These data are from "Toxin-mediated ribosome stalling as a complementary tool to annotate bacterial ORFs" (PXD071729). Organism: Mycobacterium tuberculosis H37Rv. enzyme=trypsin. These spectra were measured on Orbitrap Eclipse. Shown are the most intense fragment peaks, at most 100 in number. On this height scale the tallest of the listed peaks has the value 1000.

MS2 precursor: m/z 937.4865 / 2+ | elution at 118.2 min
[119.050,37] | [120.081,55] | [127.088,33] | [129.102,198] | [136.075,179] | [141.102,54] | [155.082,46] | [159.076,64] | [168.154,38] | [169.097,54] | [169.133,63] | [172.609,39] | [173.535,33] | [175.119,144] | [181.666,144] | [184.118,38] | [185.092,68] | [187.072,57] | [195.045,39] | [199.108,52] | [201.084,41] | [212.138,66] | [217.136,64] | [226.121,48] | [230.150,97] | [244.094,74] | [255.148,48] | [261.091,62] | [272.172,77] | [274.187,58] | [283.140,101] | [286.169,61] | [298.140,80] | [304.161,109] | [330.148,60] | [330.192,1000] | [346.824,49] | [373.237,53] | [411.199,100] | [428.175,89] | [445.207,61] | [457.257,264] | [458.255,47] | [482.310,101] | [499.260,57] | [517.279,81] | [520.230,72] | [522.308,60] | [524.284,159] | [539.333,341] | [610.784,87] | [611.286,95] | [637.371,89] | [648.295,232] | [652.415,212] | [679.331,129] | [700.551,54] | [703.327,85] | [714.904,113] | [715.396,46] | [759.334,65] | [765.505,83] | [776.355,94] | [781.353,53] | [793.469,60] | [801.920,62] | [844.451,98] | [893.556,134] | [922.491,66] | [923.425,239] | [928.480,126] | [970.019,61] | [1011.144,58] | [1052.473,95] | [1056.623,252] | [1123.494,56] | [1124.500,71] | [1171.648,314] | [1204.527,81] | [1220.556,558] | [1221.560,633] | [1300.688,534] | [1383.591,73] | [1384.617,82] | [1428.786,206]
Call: GEGTTKEDYQILGPLPR 99%
Modified residues: none
Calculated monoisotopic mass: 1872.9581 Da
Precursor mass error: +0.2 ppm
Protein match: Alanine--tRNA ligase (alaS, P9WFW7)
Organism: Mycobacterium tuberculosis
Stretches of unproven order: G1-E2, P14-L15
Peak annotations: 136.075: immonium Y; 159.076: a2; 175.119: y1; 187.072: b2; 244.094: b3; 255.148: y2-NH3; 272.172: y2; 428.175: b5-H2O; 482.310: y4; 522.308: y5-NH3; 539.333: y5; 652.415: y6; 703.327: b7; 714.904: y12++; 765.505: y7; 844.451: y15++; 893.556: y8; 928.480: p-H2O++; 1056.623: y9; 1171.648: y10; 1300.688: y11; 1428.786: y12
Likely also present: LMPGQGAIIGVGAMEYPAEFQGASEER (3+, m/z 936.78): 304.161: y2; 648.295: y6; 776.355: y7; 923.425: y8; 1052.473: y9; 1220.556: y11